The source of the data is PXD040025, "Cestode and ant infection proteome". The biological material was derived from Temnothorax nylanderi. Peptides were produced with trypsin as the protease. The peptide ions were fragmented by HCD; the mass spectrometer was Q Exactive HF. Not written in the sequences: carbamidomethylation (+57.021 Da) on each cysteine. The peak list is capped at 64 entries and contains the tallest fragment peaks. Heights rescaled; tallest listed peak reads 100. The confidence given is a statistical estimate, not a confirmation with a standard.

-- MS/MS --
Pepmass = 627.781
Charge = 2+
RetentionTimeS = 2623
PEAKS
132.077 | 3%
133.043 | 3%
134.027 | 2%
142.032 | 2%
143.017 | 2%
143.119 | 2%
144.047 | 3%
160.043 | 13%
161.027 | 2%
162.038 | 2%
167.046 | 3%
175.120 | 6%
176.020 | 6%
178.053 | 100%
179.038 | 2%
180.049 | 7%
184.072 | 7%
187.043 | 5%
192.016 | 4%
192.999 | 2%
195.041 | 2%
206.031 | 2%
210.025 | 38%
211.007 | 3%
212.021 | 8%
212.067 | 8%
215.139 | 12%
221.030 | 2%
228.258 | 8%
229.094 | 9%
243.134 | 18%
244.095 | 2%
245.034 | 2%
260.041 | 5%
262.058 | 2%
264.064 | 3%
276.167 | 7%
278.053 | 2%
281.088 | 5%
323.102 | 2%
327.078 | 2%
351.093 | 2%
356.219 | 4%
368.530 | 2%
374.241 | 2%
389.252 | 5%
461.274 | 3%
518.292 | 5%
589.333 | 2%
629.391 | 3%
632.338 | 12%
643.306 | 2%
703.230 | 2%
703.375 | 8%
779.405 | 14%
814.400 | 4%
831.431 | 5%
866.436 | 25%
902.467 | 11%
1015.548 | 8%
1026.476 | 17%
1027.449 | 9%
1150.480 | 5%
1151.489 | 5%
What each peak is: y1 at 175.120, y2 at 276.167, y3 at 389.252, y4 at 518.292, y5 at 632.338, y6 at 779.405, y7 at 866.436, y8 at 1026.476, b2 at 229.094, b2-NH3 at 212.067, immonium C(cam) at 133.043
What it could be: {"NNCSFNEITR": "99%"}
From protein: Xylulose kinase (DBV15_11805, A0A4S2KEL4)
Protein positions: 392-401